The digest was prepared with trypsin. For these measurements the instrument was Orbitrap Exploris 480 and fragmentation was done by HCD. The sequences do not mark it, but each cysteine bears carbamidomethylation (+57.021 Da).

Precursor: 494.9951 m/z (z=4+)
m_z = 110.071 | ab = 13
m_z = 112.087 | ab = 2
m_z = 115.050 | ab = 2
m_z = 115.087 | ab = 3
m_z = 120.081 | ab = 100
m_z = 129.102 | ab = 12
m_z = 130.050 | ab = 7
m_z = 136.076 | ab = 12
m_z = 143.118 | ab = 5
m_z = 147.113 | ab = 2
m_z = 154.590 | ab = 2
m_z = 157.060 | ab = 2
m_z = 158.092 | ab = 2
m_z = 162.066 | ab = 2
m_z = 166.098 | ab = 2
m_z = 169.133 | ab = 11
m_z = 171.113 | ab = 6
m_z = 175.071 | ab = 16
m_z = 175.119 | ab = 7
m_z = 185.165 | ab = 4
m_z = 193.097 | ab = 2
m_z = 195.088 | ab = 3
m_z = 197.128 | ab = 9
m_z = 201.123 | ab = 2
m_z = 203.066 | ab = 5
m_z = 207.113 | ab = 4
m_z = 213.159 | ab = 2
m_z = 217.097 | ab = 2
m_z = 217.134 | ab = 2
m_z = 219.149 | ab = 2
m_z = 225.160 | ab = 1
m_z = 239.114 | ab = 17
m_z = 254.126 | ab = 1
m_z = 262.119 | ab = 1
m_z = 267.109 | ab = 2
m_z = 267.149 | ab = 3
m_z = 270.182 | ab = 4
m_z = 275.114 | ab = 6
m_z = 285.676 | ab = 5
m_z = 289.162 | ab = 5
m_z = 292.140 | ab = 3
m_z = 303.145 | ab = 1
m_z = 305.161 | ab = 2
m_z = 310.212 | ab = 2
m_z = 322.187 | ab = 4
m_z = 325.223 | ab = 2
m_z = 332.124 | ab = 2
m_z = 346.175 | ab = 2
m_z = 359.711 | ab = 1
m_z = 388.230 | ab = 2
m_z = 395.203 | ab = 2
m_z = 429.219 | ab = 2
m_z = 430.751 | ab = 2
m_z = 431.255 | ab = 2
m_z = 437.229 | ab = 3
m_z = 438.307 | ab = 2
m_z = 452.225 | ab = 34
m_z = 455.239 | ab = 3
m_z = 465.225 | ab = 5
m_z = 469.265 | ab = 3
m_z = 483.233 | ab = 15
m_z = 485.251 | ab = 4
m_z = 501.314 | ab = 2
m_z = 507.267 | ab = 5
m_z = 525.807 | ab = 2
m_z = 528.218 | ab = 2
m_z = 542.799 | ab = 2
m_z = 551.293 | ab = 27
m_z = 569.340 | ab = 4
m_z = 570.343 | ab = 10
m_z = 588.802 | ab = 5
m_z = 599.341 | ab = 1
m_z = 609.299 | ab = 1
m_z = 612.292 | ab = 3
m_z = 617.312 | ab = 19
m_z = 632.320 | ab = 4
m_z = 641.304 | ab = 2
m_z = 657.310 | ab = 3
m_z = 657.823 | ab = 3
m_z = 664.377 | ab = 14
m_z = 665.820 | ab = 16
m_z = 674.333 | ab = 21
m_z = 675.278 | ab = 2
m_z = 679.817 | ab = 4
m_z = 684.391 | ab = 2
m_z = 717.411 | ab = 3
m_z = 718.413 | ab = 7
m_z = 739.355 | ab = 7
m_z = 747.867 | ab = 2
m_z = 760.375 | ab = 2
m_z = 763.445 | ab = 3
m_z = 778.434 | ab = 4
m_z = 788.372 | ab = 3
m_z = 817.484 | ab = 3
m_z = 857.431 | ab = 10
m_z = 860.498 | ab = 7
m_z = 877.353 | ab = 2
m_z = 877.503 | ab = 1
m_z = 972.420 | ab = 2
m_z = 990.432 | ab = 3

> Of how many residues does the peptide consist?
It contains 15 residues.

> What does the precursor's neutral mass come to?
Computed: 1975.951 Da. Method: (m/z − 1.00728) × 4.

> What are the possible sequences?
* HTPFFNGYRPQFYFR (99%)

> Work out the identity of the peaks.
{"110.071": "immonium H", "112.087": "immonium R-NH3", "120.081": "immonium F", "136.076": "immonium Y", "158.092": "y1-NH3", "175.119": "y1", "239.114": "b2", "262.119": "int(FN)", "305.161": "y2-NH3", "322.187": "y2", "346.175": "int(TPF)", "429.219": "y6^2+", "455.239": "a4", "465.225": "b4-H2O", "483.233": "b4", "485.251": "y3", "507.267": "y7^2+", "588.802": "y8^2+", "609.299": "b10^2+", "612.292": "b5-H2O", "617.312": "y9^2+", "632.320": "y4", "665.820": "y10-NH3^2+", "674.333": "y10^2+", "739.355": "y11-NH3^2+", "747.867": "y11^2+", "760.375": "y5", "857.431": "y6"}

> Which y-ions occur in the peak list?
y1, y2, y3, y4, y5, y6, y7, y8, y9, y10 and y11.

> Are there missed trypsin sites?
It has none.

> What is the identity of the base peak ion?
Peak m/z 120.081 -> immonium F: the immonium ion of phenylalanine.